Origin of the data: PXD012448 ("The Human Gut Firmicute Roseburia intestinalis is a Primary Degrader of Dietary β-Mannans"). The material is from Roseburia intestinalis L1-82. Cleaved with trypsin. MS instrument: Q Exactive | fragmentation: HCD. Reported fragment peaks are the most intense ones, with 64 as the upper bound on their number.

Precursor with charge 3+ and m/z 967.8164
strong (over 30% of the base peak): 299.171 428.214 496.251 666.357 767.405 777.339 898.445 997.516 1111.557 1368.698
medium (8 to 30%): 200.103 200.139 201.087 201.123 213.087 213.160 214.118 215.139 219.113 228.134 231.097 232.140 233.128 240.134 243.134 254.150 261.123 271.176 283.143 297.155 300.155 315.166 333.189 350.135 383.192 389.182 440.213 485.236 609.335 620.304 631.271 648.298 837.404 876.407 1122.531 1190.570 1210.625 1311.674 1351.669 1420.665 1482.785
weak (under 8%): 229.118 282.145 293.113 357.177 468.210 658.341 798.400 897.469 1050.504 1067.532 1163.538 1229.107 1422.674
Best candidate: [+57.0215]-AGLEGYEVGKETELGTVNVMTGIYTGR, moderate, 75%; anything else, very low, 25%
Neutral mass: 2900.427 Da
Assigned peaks:
  898.45 y8
  1111.56 y10
  767.41 y7
  666.36 y6
  299.17 b3
  496.25 y4
  1368.70 y13
  428.21 b4
  777.34 b7
  997.52 y9
  1210.63 y11
  485.24 b5
  876.41 b8
  214.12 internal VN
  300.16 internal GLE
  232.14 y2
  201.12 internal TV
  1420.67 b13
  333.19 y3
  1311.67 y12
  620.30 a6
  243.13 internal LE
  215.14 internal LE-CO
  609.34 y5
  350.14 internal EGY
  231.10 internal ET
  1190.57 b11
  315.17 internal GKE
  271.18 a3
  648.30 b6
  837.40 b16-H2O 2+
  297.16 internal GKE-H2O
  1351.67 y13-NH3
  213.09 internal ET-H2O
  282.15 internal GLE-H2O
  229.12 internal EV
  293.11 internal YE
  357.18 internal GLEG
  1229.11 y23-NH3 2+